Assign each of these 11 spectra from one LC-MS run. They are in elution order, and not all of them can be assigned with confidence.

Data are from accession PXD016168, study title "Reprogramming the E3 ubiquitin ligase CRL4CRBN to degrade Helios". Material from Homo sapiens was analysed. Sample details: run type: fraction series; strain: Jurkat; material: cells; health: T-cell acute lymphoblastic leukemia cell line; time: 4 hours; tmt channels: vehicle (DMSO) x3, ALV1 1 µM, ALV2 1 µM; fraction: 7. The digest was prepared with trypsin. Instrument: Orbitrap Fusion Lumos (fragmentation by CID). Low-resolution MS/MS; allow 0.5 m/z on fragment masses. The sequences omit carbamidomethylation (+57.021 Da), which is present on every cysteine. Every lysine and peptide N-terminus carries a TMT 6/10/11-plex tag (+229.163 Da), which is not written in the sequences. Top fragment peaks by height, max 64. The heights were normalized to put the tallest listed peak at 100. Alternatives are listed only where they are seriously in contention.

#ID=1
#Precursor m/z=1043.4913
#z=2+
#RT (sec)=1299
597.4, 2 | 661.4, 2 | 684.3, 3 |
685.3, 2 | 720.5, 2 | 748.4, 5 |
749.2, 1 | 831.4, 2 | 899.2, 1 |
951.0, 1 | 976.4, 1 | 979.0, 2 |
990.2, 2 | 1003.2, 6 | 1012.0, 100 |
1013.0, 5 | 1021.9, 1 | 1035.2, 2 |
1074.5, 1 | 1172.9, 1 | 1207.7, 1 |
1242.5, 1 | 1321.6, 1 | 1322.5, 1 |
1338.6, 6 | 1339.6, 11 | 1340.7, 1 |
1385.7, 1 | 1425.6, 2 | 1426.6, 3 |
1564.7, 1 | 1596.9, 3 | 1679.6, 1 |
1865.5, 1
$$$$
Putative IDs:
1) NM(+15.99)GLSPPASSTSTSSTCR (60%)
Observed mass: 2084.968 Da
Explained peaks:
- 1338.6: y13
- 748.4: b5
- 1425.6: y14
- 661.4: b4
- 749.2: b5 isotope

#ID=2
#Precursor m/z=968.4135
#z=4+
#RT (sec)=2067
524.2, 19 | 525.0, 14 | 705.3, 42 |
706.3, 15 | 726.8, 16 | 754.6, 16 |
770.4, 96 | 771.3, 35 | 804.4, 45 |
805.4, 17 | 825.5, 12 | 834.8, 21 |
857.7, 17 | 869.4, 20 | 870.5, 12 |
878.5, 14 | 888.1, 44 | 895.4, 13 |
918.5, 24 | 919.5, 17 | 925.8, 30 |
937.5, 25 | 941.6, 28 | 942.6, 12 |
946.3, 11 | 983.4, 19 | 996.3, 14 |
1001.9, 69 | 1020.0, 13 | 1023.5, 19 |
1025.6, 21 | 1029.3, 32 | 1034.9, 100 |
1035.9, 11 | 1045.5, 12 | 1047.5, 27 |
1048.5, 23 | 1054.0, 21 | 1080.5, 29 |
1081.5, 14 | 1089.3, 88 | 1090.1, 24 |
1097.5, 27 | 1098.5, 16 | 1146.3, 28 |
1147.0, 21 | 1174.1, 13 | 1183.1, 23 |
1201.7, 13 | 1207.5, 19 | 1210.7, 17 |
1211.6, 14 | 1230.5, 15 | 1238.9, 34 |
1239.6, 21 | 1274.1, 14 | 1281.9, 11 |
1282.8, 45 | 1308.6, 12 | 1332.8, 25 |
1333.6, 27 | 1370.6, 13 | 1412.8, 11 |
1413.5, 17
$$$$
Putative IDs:
1) VCTDVNECTSGQNPCHSSTHCLNNVGSYQCR (99%)
Chemical formula: C149[13C]4H241N50[15N]O57S5 | Precursor error: +0.3 ppm | Share of listed intensity explained: 42% | Bond coverage: 14 of 30 | Observed mass: 3869.625 Da
Explained peaks:
- 770.4: y6
- 1089.3: y18++
- 804.4: b5
- 705.3: b4
- 771.3: y6 isotope
- 1238.9: y21++
- 925.8: b22+++
- 1146.3: y19++
- 1097.5: y9
- 1047.5: b7
- 1332.8: y23++
- 918.5: b6
- 869.4: y7
- 983.4: y8
- 1207.5: b8
- 919.5: b6 isotope
- 805.4: b5 isotope
- 1098.5: y9 isotope
- 706.3: b4 isotope
- 1370.6: y11
- 1308.6: b9
- 870.5: y7 isotope
- 1412.8: y24++

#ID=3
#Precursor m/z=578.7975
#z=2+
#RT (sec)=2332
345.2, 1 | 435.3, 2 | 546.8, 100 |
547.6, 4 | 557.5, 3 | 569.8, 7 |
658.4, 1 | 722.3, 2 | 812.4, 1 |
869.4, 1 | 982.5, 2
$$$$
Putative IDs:
1) DTM(+15.99)EFIR (90%)
Chemical formula: C47[13C]4H82N11[15N]O16S | Precursor error: +0.6 ppm | Share of listed intensity explained: 13% | Bond coverage: 4 of 6 | Observed mass: 1155.580 Da
Explained peaks:
- 569.8: precursor-H2O++
- 435.3: y3
- 722.3: b4
- 982.5: b6
- 345.2: b1
- 812.4: y6
- 869.4: b5

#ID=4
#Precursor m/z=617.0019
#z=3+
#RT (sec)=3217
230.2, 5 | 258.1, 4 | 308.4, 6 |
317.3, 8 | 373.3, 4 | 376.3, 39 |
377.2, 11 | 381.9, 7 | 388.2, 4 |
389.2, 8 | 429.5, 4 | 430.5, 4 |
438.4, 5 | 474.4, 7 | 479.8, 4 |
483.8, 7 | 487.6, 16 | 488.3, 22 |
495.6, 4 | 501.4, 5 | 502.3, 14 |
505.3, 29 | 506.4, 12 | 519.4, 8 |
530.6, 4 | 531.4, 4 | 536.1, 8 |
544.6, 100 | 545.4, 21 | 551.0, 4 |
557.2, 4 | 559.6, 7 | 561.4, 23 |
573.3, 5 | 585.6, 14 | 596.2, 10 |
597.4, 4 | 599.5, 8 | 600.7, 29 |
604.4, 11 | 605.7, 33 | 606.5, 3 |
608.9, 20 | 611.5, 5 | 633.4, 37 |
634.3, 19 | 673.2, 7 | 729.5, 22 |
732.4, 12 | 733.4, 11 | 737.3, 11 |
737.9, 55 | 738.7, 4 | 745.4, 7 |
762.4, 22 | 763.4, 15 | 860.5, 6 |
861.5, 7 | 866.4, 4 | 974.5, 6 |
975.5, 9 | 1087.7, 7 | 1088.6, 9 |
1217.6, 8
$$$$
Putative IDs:
1) CTIQQNLEQEK (99%)
Chemical formula: C72[13C]8H135N19[15N]2O26S | Precursor error: +1.2 ppm | Share of listed intensity explained: 47% | Bond coverage: 8 of 10 | Observed mass: 1847.984 Da
Explained peaks:
- 544.6: b7++
- 376.3: y1
- 633.4: y3
- 505.3: y2
- 762.4: y4
- 608.9: b8++
- 634.3: y3 isotope
- 487.6: b6++
- 732.4: b4
- 506.4: y2 isotope
- 737.3: b10++
- 604.4: b3
- 377.2: y1 isotope
- 317.3: y3++
- 745.4: y4-NH3
- 1087.7: b7
- 559.6: y7++
- 860.5: b5
- 974.5: b6
- 438.4: y5++
- 495.6: y6++

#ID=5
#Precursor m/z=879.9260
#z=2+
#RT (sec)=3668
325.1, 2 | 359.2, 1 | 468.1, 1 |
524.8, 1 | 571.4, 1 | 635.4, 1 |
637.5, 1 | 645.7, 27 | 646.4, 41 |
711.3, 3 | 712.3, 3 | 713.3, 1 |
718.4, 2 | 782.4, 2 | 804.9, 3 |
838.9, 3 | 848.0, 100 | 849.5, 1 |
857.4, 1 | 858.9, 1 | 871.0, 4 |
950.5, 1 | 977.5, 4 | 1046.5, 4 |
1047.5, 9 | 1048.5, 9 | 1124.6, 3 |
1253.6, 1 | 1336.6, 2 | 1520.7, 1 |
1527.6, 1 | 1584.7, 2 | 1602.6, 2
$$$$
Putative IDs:
1) EM(+15.99)EFPSSLTSTER (90%)
Chemical formula: C71[13C]4H120N17[15N]O28S | Precursor error: +1.7 ppm | Share of listed intensity explained: 7% | Bond coverage: 3 of 12 | Observed mass: 1757.837 Da
Explained peaks:
- 977.5: y9
- 871.0: precursor-H2O++
- 1124.6: y10
- 782.4: b4
- 1584.7: b12
- 1336.6: b10-H2O

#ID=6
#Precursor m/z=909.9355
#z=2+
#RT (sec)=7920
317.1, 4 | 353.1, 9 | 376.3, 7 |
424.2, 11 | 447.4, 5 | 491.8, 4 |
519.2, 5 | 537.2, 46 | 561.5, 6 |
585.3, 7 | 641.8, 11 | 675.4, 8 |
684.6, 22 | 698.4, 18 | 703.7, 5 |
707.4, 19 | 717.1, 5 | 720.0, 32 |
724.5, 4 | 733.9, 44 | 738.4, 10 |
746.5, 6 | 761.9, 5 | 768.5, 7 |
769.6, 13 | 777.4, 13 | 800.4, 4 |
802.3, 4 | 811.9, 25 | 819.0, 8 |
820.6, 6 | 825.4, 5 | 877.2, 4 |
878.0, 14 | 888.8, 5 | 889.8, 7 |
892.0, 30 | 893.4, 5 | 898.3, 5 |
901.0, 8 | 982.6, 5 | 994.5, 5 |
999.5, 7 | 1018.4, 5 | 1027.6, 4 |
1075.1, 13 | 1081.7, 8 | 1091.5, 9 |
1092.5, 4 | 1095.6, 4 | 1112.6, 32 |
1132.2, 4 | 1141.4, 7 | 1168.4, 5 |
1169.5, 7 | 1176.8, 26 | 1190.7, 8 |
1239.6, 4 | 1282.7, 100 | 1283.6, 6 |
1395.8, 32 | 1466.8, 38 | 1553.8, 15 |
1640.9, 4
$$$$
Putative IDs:
1) ESEYSSSLGILASSC (99%)
Chemical formula: C73[13C]4H124N17[15N]O30S | Precursor error: +0.5 ppm | Share of listed intensity explained: 47% | Bond coverage: 10 of 14 | Observed mass: 1817.856 Da
Explained peaks:
- 1282.7: b10
- 537.2: y5
- 1466.8: b12
- 1395.8: b11
- 1112.6: b8
- 707.4: y7
- 1553.8: b13
- 424.2: y4
- 738.4: b4
- 353.1: y3
- 901.0: precursor-H2O++
- 1081.7: y11
- 1169.5: b9
- 999.5: b7
- 820.6: y8
- 1283.6: b10 isotope
- 519.2: y5-H2O
- 825.4: b5
- 994.5: y10
- 1095.6: b8-NH3
- 1640.9: b14

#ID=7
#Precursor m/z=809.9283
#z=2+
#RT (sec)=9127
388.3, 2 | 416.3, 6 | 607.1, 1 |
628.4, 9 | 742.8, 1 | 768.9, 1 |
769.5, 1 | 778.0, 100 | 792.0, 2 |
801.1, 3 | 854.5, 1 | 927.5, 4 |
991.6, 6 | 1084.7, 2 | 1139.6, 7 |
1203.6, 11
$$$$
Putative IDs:
1) WPDLLTEM(+15.99)VNR (99%)
Chemical formula: C69[13C]4H116N17[15N]O21S | Precursor error: +2.0 ppm | Share of listed intensity explained: 27% | Bond coverage: 4 of 10 | Observed mass: 1617.842 Da
Explained peaks:
- 1203.6: y10
- 628.4: b3
- 416.3: b1
- 991.6: y8
- 927.5: a6
- 801.1: precursor-H2O++
- 1084.7: b7
- 854.5: b5

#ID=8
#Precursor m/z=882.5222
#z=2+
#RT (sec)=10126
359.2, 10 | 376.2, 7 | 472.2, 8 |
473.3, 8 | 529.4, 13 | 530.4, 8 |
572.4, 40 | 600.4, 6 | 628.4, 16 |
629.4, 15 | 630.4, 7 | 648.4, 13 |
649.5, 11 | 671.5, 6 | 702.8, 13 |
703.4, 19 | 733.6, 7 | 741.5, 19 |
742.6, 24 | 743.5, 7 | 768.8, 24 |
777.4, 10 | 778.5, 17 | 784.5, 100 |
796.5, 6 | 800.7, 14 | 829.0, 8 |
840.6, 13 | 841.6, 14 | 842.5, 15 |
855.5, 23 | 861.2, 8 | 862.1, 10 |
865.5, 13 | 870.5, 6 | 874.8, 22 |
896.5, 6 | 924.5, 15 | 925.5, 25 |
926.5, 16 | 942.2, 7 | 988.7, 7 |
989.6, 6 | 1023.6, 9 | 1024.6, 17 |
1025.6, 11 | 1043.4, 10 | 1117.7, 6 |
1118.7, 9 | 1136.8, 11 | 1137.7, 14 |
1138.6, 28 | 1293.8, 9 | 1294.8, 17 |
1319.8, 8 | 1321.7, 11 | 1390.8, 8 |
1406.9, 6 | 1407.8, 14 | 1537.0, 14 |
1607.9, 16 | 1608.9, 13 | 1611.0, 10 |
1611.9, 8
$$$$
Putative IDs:
1) ELGVLVFENSAK (99%)
Chemical formula: C75[13C]8H136N16[15N]2O23 | Precursor error: +3.6 ppm | Share of listed intensity explained: 20% | Bond coverage: 9 of 11 | Observed mass: 1763.030 Da
Explained peaks:
- 703.4: y11++
- 741.5: b5
- 628.4: b4
- 924.5: y6
- 529.4: b3
- 840.6: b6
- 648.4: y4
- 1136.8: y8
- 777.4: y5
- 359.2: b1
- 1118.7: y8-H2O
- 1023.6: y7
- 472.2: b2
- 376.2: y1
- 600.4: a4

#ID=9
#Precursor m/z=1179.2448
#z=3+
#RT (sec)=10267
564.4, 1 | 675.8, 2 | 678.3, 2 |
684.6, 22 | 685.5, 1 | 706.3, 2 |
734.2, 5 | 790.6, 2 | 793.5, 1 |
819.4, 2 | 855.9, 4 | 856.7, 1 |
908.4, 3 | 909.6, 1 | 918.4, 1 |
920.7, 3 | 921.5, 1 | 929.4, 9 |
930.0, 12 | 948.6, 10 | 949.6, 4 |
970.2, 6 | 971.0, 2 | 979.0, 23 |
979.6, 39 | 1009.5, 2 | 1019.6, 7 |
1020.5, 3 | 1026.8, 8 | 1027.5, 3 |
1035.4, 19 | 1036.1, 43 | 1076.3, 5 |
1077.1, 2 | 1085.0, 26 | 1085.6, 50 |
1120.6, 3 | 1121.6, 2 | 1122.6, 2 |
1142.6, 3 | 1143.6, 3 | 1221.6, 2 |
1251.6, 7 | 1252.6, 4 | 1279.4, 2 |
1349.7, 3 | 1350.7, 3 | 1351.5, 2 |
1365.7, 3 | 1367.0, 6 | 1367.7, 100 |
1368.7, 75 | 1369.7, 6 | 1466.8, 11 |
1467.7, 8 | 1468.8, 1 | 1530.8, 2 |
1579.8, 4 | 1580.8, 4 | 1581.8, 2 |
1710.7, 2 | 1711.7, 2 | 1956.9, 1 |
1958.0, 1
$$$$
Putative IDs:
1) VSGSSDSVATMNSEEFVLVPQYADDNSTK (99%)
Chemical formula: C145[13C]8H241N35[15N]2O56S | Precursor error: +1.4 ppm | Share of listed intensity explained: 69% | Bond coverage: 17 of 28 | Observed mass: 3534.713 Da
Explained peaks:
- 1367.7: y10
- 1368.7: y10 isotope
- 979.6: y7
- 1085.0: b19++
- 979.0: b17++
- 684.6: y10++
- 1035.4: b18++
- 1466.8: y11
- 948.6: b8
- 929.4: b16++
- 1467.7: y11 isotope
- 1251.6: b11
- 1019.6: b9
- 1580.8: b28++
- 1579.8: y12
- 855.9: b15++
- 949.6: b8 isotope
- 1020.5: b9 isotope
- 1142.6: y8
- 1350.7: y10-NH3
- 1120.6: b10
- 1349.7: y10-H2O
- 908.4: y6
- 1365.7: b12
- 1143.6: y8 isotope
- 1121.6: b10 isotope
- 790.6: y12++
- 1581.8: b14
- 1351.5: y10-NH3 isotope
- 1958.0: b17 isotope
- 909.6: y6 isotope
- 793.5: y5
- 1956.9: b17
- 564.4: y3

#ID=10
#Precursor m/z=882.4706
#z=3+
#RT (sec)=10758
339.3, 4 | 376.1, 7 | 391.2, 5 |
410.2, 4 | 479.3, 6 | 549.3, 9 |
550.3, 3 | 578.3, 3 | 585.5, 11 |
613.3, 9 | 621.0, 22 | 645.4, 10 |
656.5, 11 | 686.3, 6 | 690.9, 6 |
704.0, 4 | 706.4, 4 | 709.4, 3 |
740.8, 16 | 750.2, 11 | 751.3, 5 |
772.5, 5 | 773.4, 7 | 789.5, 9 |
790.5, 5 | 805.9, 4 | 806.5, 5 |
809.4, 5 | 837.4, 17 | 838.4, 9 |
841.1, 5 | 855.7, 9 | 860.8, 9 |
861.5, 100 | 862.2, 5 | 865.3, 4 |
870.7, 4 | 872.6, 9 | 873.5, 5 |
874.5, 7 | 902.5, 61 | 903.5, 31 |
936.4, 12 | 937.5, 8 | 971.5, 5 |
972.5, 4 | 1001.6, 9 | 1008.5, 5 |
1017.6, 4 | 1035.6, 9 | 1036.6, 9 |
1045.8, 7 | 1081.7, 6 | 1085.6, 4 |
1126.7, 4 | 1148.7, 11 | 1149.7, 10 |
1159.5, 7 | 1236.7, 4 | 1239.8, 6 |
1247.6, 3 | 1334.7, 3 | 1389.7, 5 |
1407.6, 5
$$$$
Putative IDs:
1) VNSDSGIPGLAASVLVVSHGAYM(+15.99)R (99%)
Chemical formula: C112[13C]4H190N31[15N]O36S | Precursor error: +2.0 ppm | Share of listed intensity explained: 47% | Bond coverage: 13 of 23 | Observed mass: 2644.390 Da
Explained peaks:
- 902.5: b7
- 903.5: b7 isotope
- 621.0: b11++
- 837.4: y7
- 936.4: y8
- 656.5: b12++
- 585.5: b10++
- 1148.7: y10
- 645.4: b4
- 789.5: b6
- 1036.6: b20-H2O++
- 838.4: y7 isotope
- 613.3: y5
- 1035.6: y9
- 855.7: b16++
- 872.6: y17++
- 937.5: y8 isotope
- 1045.8: b20++
- 690.9: b13-H2O++
- 790.5: b6 isotope
- 772.5: b6-NH3
- 1247.6: y11
- 1334.7: y12

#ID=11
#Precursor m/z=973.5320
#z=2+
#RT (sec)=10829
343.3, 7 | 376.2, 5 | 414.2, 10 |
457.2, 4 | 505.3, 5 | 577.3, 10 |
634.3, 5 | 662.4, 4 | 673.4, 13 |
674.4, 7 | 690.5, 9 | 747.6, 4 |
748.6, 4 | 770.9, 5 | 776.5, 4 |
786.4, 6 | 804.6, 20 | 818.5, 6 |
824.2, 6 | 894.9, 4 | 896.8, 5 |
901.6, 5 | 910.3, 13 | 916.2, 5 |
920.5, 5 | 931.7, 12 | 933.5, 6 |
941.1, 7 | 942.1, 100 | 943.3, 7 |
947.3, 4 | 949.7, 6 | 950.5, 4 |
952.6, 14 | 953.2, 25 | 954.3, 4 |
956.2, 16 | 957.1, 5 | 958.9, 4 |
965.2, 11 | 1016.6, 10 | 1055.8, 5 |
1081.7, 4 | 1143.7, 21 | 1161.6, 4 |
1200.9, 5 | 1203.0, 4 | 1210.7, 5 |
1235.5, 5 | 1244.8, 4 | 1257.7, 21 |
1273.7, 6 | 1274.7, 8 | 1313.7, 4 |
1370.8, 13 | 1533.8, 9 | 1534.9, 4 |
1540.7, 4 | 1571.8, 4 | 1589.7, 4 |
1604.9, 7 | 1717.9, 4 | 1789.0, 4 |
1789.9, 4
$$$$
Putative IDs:
1) NLMVYM(+15.99)YLPEAK (50%)
2) NLM(+15.99)VYMYLPEAK (35%)
Observed mass: 1945.049 Da
Explained peaks (first sequence):
- 1143.7: b7-NH3
- 1370.8: b9
- 673.4: y4
- 931.7: y6-H2O
- 949.7: y6
- 786.4: y5
- 1273.7: b8
- 376.2: y1
- 457.2: b2